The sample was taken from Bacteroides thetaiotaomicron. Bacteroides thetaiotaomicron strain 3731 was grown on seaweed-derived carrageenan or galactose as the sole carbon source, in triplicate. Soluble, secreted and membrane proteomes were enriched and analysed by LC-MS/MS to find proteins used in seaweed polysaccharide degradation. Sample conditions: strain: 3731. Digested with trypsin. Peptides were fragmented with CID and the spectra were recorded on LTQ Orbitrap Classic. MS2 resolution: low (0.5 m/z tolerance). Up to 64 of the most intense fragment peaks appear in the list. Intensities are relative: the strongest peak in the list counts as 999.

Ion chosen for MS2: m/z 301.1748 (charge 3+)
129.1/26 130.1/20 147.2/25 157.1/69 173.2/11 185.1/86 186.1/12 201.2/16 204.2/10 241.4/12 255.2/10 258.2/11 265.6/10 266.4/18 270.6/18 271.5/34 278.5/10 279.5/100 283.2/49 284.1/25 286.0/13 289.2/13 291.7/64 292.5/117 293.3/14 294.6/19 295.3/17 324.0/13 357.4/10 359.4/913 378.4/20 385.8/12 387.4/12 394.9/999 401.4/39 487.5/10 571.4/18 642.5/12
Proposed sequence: IAADRLDK
Probability correct: 0.99
PTMs: none
Calculated mass: 900.5029 Da
Precursor mass error: -0.3 ppm
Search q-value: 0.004
Residues the ladder does not order: A3-D7
Peak identities:
129.1/26[y1-H2O] 130.1/20[unknown] 147.2/25[y1] 157.1/69[a2] 173.2/11[unknown] 185.1/86[b2] 186.1/12[unknown] 201.2/16[unknown] 204.2/10[unknown] 241.4/12[unknown] 255.2/10[unknown] 258.2/11[unknown] 265.6/10[unknown] 266.4/18[unknown] 270.6/18[unknown] 271.5/34[unknown] 278.5/10[unknown] 279.5/100[unknown] 283.2/49[unknown] 284.1/25[unknown] 286.0/13[unknown] 289.2/13[unknown] 291.7/64[unknown] 292.5/117[unknown] 293.3/14[unknown] 294.6/19[unknown] 295.3/17[unknown] 324.0/13[unknown] 357.4/10[unknown] 359.4/913[y6^2] 378.4/20[unknown] 385.8/12[unknown] 387.4/12[unknown] 394.9/999[y7^2] 401.4/39[unknown] 487.5/10[unknown] 571.4/18[unknown] 642.5/12[unknown]